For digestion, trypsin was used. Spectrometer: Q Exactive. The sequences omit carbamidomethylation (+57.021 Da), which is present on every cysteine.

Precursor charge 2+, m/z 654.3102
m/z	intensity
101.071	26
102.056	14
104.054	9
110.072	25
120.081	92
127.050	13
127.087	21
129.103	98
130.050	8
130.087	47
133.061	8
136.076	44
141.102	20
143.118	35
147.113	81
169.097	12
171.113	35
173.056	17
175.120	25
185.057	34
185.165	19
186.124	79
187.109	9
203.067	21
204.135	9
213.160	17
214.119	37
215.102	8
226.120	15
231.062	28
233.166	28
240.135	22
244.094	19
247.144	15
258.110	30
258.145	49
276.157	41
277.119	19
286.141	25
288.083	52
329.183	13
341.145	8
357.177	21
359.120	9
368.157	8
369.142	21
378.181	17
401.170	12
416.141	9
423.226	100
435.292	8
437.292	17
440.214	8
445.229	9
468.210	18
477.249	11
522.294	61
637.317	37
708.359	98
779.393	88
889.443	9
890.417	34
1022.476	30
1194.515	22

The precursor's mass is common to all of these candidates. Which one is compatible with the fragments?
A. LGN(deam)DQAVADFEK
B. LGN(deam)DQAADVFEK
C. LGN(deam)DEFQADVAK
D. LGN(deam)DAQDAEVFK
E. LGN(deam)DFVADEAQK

Choice B, LGN(deam)DQAADVFEK. Match counts for b and y ions: 10 for A, 12 for B, 6 for C, 8 for D and 6 for E.

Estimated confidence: secure, 99%
Labelled peaks: 101.071 (Imm-Q), 102.056 (Imm-E), 120.081 (Imm-F), 129.103 (y1-H2O), 130.087 (y1-NH3), 143.118 (a2), 147.113 (y1), 171.113 (b2), 173.056 (internal GN(deam)), 187.109 (internal DV-CO), 203.067 (internal N(deam)D-CO), 215.102 (internal DV), 231.062 (internal N(deam)D), 244.094 (internal DQ), 247.144 (internal VF), 258.110 (internal AAD), 258.145 (a3), 276.157 (y2), 277.119 (internal FE), 286.141 (b3), 288.083 (internal GN(deam)D), 357.177 (internal AADV), 359.120 (internal N(deam)DQ), 401.170 (b4), 416.141 (internal GN(deam)DQ), 423.226 (y3), 445.229 (y8-H2O^2), 522.294 (y4), 637.317 (y5), 708.359 (y6), 779.393 (y7), 889.443 (y8-H2O), 890.417 (y8-NH3), 1022.476 (y9), 1194.515 (y11)